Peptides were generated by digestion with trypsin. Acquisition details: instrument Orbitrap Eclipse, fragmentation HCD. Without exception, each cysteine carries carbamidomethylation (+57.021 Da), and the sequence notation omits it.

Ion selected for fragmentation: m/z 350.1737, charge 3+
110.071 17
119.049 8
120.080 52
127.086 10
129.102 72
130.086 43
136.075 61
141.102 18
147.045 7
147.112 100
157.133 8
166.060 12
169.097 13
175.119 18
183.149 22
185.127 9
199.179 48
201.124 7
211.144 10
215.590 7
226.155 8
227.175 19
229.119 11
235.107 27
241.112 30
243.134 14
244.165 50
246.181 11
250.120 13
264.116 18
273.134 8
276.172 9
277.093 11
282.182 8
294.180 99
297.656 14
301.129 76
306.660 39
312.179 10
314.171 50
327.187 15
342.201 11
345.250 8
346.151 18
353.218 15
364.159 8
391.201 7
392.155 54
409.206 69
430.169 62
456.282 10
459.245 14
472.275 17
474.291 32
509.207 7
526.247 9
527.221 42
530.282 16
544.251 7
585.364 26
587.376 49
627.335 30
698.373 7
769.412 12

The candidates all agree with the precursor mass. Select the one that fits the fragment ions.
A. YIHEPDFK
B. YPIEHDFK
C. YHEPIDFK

Option C: YHEPIDFK. Count the b and y ions that match: 3 for A, 3 for B and 8 for C.

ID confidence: 85%
Not ruled out: YHEPLDFK (15%)
Identified fragments (first sequence): 110.07 -> immonium H; 120.08 -> immonium F; 129.10 -> y1-H2O; 130.09 -> y1-NH3; 136.08 -> immonium Y; 147.11 -> y1; 183.15 -> int(PI-CO); 201.12 -> int(ID-CO); 211.14 -> int(PI); 215.59 -> b3^2; 229.12 -> int(ID); 264.12 -> b4^2; 273.13 -> a2; 276.17 -> y2-H2O; 294.18 -> y2; 301.13 -> b2; 346.15 -> int(HEP-H2O); 364.16 -> int(HEP); 391.20 -> y3-H2O; 409.21 -> y3; 430.17 -> b3; 509.21 -> b4-H2O; 527.22 -> b4